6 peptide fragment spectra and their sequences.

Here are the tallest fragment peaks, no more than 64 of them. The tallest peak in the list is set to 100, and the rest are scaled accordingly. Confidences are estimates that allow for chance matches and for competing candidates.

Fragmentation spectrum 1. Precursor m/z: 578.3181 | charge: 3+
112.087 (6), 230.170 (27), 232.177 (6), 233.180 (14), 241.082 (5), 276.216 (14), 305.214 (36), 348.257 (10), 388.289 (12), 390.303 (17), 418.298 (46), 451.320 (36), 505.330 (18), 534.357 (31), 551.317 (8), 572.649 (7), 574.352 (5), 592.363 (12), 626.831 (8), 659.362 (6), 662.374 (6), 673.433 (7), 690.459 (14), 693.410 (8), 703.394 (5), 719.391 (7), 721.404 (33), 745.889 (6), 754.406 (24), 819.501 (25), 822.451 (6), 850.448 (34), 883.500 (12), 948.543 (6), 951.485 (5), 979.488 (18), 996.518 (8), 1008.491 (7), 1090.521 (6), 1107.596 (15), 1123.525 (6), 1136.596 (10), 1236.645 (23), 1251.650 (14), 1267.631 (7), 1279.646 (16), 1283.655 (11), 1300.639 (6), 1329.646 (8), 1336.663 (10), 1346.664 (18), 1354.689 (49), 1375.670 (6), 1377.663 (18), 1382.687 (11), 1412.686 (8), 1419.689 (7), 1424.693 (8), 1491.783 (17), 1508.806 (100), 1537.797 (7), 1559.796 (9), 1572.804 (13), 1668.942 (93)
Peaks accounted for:
451.320	y1 +K[TMTpro]
883.500	y4 +ERM[Oxidation]
418.298	b1 +[TMTpro]-I
505.330	b2 +S
592.363	b3 +S
721.404	b4 +E
850.448	b5 +E
979.488	b6 +E
534.357	y2-CH4SO
690.459	y3-CH4SO
819.501	y4-CH4SO
948.543	y5-CH4SO
1251.650	y8-CH4SO
574.352	b3-H2O
703.394	b4-H2O
390.303	a1
693.410	a4
822.451	a5
112.087	Imm-R-NH3
305.214	whole tag
Peptide call: [TMTpro]-ISSEEERM[Oxidation]K[TMTpro]
Assignment confidence: 99%
Lower-ranked matches: nothing close

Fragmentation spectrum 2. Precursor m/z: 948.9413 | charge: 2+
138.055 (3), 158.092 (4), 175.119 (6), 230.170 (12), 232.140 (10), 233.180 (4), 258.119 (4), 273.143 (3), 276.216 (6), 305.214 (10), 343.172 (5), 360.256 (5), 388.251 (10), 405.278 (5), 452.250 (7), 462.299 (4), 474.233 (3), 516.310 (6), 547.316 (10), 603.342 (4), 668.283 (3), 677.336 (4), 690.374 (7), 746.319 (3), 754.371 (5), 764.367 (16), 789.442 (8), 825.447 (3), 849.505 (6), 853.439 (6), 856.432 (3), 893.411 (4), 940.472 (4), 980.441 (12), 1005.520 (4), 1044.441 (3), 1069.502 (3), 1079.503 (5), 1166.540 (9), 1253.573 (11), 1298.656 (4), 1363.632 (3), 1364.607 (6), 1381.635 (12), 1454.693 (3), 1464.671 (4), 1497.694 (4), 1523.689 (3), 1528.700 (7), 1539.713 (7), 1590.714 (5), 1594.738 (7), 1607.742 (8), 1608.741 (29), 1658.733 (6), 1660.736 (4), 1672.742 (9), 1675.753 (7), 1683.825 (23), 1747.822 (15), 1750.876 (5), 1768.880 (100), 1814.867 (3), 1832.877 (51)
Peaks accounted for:
175.119	y1 +R
232.140	y2 +G
1044.441	y9
452.250	b1 +[TMTpro]-M[Oxidation]
754.371	b4 +QSS
853.439	b5 +V
940.472	b6 +S
158.092	y1-NH3
677.336	y6-CH4SO
764.367	y7-CH4SO
893.411	y8-CH4SO
980.441	y9-CH4SO
1079.503	y10-CH4SO
1166.540	y11-CH4SO
1253.573	y12-CH4SO
1381.635	y13-CH4SO
516.310	b2-CH4SO
603.342	b3-CH4SO
690.374	b4-CH4SO
789.442	b5-CH4SO
1005.520	b7-CH4SO
825.447	a5
305.214	whole tag
Peptide call: [TMTpro]-M[Oxidation]QSSVSESSFQM[Oxidation]GR
Assignment confidence: 90%
Lower-ranked matches: nothing close

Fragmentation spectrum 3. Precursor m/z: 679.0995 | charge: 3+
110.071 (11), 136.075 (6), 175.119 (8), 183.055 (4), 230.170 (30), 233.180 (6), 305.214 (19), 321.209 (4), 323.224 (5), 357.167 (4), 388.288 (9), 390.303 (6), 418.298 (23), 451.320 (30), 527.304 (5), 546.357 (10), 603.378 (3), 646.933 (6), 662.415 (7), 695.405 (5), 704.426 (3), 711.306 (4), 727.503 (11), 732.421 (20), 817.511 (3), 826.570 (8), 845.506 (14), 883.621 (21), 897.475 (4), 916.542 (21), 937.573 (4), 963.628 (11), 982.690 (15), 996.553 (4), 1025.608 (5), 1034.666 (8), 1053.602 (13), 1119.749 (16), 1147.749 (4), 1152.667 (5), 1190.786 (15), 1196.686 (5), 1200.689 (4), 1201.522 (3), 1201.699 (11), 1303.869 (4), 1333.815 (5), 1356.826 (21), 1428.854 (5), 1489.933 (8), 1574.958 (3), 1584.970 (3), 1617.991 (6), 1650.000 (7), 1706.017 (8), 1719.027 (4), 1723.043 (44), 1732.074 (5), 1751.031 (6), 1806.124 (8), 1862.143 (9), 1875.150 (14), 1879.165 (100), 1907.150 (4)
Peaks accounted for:
451.320	y1 +K[TMTpro]
883.621	y2 +K[TMTpro]
982.690	y3 +V
1119.749	y4 +H
1190.786	y5 +A
1303.869	y6 +I
1489.933	y8 +GE
1617.991	y9 +Q
418.298	b1 +[TMTpro]-L
546.357	b2 +Q
603.378	b3 +G
732.421	b4 +E
845.506	b5 +I
916.542	b6 +A
1053.602	b7 +H
527.304	b7(2+)
1152.667	b8 +V
1584.970	b9 +K[TMTpro]
390.303	a1
704.426	a4
817.511	a5
1025.608	a7
110.071	Imm-H
305.214	whole tag
Peptide call: [TMTpro]-LQGEIAHVK[TMTpro]K[TMTpro]
Assignment confidence: 99%
Lower-ranked matches: nothing close

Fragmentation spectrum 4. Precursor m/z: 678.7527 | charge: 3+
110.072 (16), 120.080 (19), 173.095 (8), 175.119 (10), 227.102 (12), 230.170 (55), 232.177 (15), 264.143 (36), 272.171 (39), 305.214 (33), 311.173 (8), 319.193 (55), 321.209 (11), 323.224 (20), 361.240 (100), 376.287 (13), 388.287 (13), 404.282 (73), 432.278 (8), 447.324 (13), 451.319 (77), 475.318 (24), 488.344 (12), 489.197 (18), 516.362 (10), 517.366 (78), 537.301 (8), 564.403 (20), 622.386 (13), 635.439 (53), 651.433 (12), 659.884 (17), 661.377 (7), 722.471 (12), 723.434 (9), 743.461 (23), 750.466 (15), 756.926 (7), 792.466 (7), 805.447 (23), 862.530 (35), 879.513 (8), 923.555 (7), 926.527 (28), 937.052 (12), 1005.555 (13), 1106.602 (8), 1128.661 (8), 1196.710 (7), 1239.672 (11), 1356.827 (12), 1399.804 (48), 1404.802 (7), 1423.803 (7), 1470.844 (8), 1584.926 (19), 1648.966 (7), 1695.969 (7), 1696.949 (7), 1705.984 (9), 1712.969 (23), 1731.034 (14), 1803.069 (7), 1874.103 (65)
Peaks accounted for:
451.319	y1 +K[TMTpro]
564.403	y2 +L
635.439	y3 +A
750.466	y4 +D
879.513	y5 +E
475.318	b2 +[TMTpro]-GI
622.386	b3 +F
723.434	b4 +T
1399.804	b7 +K[TMTpro]ED
1470.844	b8 +A
792.466	b9(2+) +L
447.324	a2
120.080	Imm-F
305.214	whole tag
Peptide call: [TMTpro]-GIFTK[TMTpro]EDALK[TMTpro]
Assignment confidence: 99%
Lower-ranked matches: nothing close

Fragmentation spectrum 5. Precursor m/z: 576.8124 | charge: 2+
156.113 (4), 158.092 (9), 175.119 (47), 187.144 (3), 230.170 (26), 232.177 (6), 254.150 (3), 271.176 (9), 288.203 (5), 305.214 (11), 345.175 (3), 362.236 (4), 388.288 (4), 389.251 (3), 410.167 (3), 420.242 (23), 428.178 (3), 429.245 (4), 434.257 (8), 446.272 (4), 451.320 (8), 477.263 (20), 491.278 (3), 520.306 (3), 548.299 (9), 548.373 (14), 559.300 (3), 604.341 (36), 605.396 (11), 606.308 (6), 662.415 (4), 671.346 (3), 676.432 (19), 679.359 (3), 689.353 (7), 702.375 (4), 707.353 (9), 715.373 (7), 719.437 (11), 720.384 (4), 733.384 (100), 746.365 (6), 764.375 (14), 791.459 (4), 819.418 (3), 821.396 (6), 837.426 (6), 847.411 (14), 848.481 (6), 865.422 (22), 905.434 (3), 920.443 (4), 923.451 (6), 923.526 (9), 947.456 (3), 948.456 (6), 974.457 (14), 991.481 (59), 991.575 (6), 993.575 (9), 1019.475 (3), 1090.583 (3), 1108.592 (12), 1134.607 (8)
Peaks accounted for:
175.119	y1 +R
288.203	y2 +L
389.251	y3 +T
446.272	y4 +G
604.341	y6 +GT
733.384	y7 +E
420.242	b1 +[TMTpro]-D
606.308	b3 +EG
707.353	b4 +T
764.375	b5 +G
865.422	b6 +T
158.092	y1-NH3
271.176	y2-NH3
429.245	y4-NH3
715.373	y7-H2O
746.365	b5-H2O
847.411	b6-H2O
679.359	a4
837.426	a6
305.214	whole tag
Peptide call: [TMTpro]-DEGTGTLR
Assignment confidence: 99%
Lower-ranked matches: nothing close

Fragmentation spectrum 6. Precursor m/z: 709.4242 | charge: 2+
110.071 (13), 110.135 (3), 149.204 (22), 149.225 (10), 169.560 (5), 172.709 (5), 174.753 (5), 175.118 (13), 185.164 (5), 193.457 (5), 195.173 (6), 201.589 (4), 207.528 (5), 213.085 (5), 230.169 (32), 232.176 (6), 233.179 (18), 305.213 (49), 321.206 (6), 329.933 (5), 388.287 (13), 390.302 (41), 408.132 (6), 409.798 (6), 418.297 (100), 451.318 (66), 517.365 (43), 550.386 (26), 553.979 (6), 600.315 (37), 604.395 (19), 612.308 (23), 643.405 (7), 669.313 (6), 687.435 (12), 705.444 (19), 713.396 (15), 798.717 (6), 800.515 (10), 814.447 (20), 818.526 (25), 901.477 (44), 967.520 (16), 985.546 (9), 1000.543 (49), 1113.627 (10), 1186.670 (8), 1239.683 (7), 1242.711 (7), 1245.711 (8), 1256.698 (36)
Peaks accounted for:
451.318	y1 +K[+304.2071]
600.315	y2 +C[+45.9877]
713.396	y3 +L
814.447	y4 +T
901.477	y5 +S
1000.543	y6 +V
418.297	b1 +[+304.2071]-I
517.365	b2 +V
604.395	b3 +S
705.444	b4 +T
818.526	b5 +L
967.520	b6 +C[+45.9877]
687.435	b4-H2O
800.515	b5-H2O
390.302	a1
305.213	whole tag
Peptide call: [+304.2071]-IVSTLC[+45.9877]K[+304.2071]
Assignment confidence: 90%
Lower-ranked matches: nothing close

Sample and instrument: Source organism: Mus musculus. Protease: trypsin. Instrument = Orbitrap Fusion Lumos.